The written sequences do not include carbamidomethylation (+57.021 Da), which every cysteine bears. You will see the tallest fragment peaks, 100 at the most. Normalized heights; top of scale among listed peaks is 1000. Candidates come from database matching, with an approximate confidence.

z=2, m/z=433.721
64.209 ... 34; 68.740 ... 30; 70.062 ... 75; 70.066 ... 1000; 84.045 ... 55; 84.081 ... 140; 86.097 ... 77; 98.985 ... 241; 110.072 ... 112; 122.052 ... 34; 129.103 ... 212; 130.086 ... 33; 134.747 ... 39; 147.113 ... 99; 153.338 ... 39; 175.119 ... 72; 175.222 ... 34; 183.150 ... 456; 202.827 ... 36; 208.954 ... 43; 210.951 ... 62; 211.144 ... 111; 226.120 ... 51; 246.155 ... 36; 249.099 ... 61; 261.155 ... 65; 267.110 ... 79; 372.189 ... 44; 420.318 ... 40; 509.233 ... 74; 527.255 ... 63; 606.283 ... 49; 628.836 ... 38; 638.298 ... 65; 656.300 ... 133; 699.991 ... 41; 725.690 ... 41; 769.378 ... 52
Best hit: PIEHENK
Reliability: secure
Elemental formula: C37H59N11O13
Bonds covered: 5 of 6
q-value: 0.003
Termini: one end was not made by the enzyme
Residues whose order the peaks leave open: H4-E5
Fragment annotation: 70.07 = imm. P, 84.05 = imm. E-H2O, 84.08 = imm. K-NH3, 86.10 = imm. L/I, 110.07 = imm. H, 129.10 = y1-H2O, 130.09 = y1-NH3, 147.11 = y1, 183.15 = a2, 211.14 = b2, 249.10 = int. EH-H2O, 261.16 = y2, 267.11 = int. EH, 372.19 = y3-H2O, 509.23 = int. IEHE, 527.26 = y4, 606.28 = b5, 638.30 = y5-H2O, 656.30 = y5, 769.38 = y6

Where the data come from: For digestion, trypsin was used. Note that fragmentation was by HCD.